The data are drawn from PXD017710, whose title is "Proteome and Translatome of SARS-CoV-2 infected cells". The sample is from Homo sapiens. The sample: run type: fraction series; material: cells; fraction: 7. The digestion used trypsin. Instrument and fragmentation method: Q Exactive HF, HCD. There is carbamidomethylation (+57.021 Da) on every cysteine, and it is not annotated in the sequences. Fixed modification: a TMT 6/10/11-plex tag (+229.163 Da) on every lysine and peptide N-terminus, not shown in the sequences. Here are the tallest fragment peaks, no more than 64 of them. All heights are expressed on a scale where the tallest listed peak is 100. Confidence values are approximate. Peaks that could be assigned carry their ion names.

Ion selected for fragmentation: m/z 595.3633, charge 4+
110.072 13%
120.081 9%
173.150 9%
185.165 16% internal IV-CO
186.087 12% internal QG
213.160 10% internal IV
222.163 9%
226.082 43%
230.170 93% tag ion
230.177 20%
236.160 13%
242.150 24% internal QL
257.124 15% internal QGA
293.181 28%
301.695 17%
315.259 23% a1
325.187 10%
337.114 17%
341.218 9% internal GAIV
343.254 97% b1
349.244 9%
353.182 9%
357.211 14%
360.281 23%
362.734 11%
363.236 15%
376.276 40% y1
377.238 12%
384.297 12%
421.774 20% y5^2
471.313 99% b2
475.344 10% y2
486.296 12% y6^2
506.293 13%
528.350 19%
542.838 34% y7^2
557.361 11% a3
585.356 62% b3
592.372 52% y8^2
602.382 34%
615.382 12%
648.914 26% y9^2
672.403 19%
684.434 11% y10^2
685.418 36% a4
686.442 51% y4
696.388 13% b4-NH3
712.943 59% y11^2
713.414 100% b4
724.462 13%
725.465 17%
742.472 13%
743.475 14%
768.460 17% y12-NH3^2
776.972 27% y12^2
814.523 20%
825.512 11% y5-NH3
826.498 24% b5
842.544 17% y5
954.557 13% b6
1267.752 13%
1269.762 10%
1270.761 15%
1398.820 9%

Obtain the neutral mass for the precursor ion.
Evaluating 4 × (m/z − 1.00728) gives 2377.424 Da.

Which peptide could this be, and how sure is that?
* LQNQLQGAIVIERPNVK - 99%

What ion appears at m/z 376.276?
The signal at m/z 376.276 is annotated y1: the last residue (K), charge 1+.

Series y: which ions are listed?
y1, y2, y4, y5, y6, y7, y8, y9, y10, y11 and y12.